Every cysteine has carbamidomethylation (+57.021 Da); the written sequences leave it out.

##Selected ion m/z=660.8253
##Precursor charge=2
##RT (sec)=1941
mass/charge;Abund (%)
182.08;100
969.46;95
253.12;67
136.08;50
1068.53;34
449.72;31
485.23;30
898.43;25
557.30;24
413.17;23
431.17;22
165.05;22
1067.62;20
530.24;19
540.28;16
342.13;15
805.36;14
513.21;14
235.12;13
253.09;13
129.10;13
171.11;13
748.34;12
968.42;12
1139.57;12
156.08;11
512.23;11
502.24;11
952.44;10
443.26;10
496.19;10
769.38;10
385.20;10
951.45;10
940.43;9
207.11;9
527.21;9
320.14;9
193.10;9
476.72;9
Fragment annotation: imm. Y = 136.08 | int. AV = 171.11 | y1 = 182.08 | y2 = 253.12 | int. PDE = 342.13 | b7²⁺ = 385.20 | int. PDEA = 413.17 | b4 = 443.26 | b8²⁺ = 449.72 | b9-NH3²⁺ = 476.72 | b9²⁺ = 485.23 | b5-NH3 = 540.28 | b5 = 557.30 | b7 = 769.38 | b8 = 898.43 | b9-H2O = 951.45 | b9-NH3 = 952.44 | b9 = 969.46 | b10 = 1068.53 | b11 = 1139.57
Best hit: NKSINPDEAVAY
Est. probability: 99%
Modifications: none; Chemical formula: C57H89N15O21; Calculated monoisotopic mass: 1319.6357 Da; Backbone bonds with an ion: 7 of 11; Precursor neutral mass: 1319.636 Da; Order not fixed by the main ion series: N1-I4, P6-D7

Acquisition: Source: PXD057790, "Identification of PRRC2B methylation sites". Taxon: Homo sapiens. The study asks whether arginines in the RG-rich regions of the human RNA-binding protein PRRC2B are methylated. HA-tagged PRRC2B was immunoprecipitated from transfected HEK 293T cells, digested with chymotrypsin and analysed by LC-MS/MS to map methylated arginines. Experimental condition: strain: HEK 293T; extract: chymotrypsin digest. The digesting enzyme was chymotrypsin. Acquired on Q Exactive with HCD.